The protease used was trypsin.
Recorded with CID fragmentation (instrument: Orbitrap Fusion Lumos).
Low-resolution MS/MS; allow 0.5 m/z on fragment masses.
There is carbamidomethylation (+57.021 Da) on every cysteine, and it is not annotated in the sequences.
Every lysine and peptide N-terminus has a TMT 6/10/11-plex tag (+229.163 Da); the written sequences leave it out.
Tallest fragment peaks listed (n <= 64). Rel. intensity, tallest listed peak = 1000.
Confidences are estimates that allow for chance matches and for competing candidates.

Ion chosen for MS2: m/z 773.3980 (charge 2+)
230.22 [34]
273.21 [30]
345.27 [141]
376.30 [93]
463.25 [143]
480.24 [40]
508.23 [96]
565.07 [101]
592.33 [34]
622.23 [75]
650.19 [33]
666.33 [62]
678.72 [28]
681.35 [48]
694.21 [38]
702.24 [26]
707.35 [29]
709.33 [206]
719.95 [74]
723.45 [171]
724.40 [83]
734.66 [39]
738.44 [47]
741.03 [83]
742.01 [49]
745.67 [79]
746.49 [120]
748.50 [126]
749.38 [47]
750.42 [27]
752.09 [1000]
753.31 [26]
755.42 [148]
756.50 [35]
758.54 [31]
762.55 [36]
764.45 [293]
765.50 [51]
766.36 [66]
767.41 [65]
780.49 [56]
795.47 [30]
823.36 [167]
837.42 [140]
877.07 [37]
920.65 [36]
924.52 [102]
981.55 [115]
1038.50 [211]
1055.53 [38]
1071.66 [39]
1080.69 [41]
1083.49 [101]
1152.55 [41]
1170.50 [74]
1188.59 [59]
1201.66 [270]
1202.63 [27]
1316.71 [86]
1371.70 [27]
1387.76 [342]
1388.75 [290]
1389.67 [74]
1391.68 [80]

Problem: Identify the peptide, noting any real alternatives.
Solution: DYGGSGGPYSK
Est. probability: 0.99

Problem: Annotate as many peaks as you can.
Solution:
376.30  y1 +K
463.25  y2 +S
723.45  y4 +PY
780.49  y5 +G
837.42  y6 +G
924.52  y7 +S
981.55  y8 +G
1038.50  y9 +G
1201.66  y10 +Y
345.27  b1 +D
508.23  b2 +Y
622.23  b4 +GG
709.33  b5 +S
766.36  b6 +G
823.36  b7 +G
1083.49  b9 +PY
1170.50  b10 +S
762.55  y5-H2O
1152.55  b10-H2O
480.24  a2
681.35  a5
738.44  a6
795.47  a7
1055.53  a9
764.45  precursor-H2O(2+)
724.40  y4 M+1
1202.63  y10 M+1